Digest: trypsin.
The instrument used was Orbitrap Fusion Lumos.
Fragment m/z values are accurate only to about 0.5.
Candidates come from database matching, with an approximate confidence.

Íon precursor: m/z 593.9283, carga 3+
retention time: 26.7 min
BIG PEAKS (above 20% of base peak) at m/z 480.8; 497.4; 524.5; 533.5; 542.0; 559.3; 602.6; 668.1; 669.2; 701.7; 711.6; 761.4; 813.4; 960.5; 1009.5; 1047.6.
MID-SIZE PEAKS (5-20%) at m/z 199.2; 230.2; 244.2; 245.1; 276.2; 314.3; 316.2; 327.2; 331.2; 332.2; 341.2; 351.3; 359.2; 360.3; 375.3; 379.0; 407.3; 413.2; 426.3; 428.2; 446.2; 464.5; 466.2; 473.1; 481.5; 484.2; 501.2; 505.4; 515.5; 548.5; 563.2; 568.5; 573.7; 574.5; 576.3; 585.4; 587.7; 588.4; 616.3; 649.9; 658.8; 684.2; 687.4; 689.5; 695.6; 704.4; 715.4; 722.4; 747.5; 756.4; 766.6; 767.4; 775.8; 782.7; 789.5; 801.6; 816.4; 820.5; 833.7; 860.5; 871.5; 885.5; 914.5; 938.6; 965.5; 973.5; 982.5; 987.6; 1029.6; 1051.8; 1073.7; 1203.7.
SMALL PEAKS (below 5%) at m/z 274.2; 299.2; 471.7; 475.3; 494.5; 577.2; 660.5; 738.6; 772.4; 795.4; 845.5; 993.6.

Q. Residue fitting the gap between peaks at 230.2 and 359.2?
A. The residue matching the gap of 129.0 is glutamate (E), residue mass 129.0.

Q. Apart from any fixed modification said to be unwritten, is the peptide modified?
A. Nope.

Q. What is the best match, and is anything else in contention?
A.
- GGDESMGVSFGSTAHGAGR | 0.99

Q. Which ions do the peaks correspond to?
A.
m/z 524.5: y11²⁺
m/z 602.6: y13²⁺
m/z 813.4: y9
m/z 1047.6: y11
m/z 668.1: y14²⁺
m/z 711.6: y15²⁺
m/z 960.5: y10
m/z 559.3: b6-H2O
m/z 480.8: y10²⁺
m/z 497.4: y5
m/z 756.4: y8
m/z 568.5: y6
m/z 360.3: y4
m/z 407.3: y9²⁺
m/z 573.7: y12²⁺
m/z 230.2: b3
m/z 515.5: y11-H2O²⁺
m/z 1203.7: y13
m/z 446.2: b5
m/z 658.8: y14-H2O²⁺
m/z 775.8: y16²⁺
m/z 428.2: b5-H2O
m/z 484.2: b10²⁺
m/z 359.2: b4
m/z 616.3: b7-H2O
m/z 341.2: b4-H2O

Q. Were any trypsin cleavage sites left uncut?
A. No missed cleavages.

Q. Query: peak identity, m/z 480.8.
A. mz=480.8; ion=y10²⁺; description=the last 10 residues (FGSTAHGAGR), charge 2+

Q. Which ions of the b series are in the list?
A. b3, b4, b5 and b10.